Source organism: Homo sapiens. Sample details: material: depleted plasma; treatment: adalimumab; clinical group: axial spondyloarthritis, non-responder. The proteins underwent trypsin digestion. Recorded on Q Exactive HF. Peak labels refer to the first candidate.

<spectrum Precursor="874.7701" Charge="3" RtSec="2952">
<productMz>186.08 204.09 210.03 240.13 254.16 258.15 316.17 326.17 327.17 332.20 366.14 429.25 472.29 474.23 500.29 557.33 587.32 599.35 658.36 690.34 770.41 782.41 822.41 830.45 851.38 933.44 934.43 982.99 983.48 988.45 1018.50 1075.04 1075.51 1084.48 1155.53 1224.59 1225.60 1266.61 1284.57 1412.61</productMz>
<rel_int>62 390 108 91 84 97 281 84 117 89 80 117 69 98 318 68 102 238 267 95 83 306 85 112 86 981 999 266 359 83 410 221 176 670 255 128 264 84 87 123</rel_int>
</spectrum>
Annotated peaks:
690.34	y6
1084.48	y9
1155.53	y10
1412.61	y12
933.44	y16^2
982.99	y17^2
1018.50	y18^2
1075.04	y19^2
327.17	b4
474.23	b5
587.32	b6
658.36	b7
1224.59	b23^2
240.13	int EK-H2O
258.15	int EK
316.17	int PAF
326.17	int PVE
332.20	int AFL
429.25	int PAFL
500.29	int PAFLA
599.35	int PAFLAV
ID: ASPAFLAVPVEKEQAPHC(+57.02)IC(+57.02)ANGR
How sure: fairly high
Elemental formula: C113H180N34O34S2
Calculated monoisotopic mass: 2621.2843 Da
Explained intensity: 58%
Backbone bonds with an ion: 10 of 23
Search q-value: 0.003
Species: Homo sapiens
Neutral mass: 2621.288 Da
Order taken from the database: A1-A4, P9-K12, E13-Q14, P16-C18, I19-G23